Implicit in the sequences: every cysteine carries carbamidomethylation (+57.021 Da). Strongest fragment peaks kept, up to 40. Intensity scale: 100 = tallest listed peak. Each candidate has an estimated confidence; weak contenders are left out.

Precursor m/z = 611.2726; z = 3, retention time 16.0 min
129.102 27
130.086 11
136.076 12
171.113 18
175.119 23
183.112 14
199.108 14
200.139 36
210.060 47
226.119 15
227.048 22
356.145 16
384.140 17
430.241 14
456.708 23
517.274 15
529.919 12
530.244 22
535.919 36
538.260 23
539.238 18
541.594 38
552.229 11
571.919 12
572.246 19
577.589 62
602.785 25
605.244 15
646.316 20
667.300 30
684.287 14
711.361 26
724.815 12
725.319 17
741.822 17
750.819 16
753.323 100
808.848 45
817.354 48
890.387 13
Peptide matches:
#1 TPQGDEEGGTEVGDRER, probability 90%
Modifications: none
Molecular formula: C71H114N24O33
Calculated mass: 1830.7980 Da
Bonds covered: 8 of 16
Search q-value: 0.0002
Protein match: HEAT repeat-containing protein (TGGT1_220910, S7W0F3)
Residues the ladder does not order: G8-E16
Fragment annotation:
- 175.119: y1
- 538.260: y10^2+
- 602.785: y11^2+
- 667.300: y12^2+
- 724.815: y13^2+
- 753.323: y14^2+
- 817.354: y15^2+
- 577.589: y16^3+
- 199.108: b2
- 808.848: y15-17^2+
- 171.113: a2
- 725.319: y13^2+ M+1

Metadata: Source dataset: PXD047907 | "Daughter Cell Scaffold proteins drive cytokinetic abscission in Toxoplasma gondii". The sample was sourced from Toxoplasma gondii GT1. The digestion used trypsin. Mass spectrometer: Q Exactive.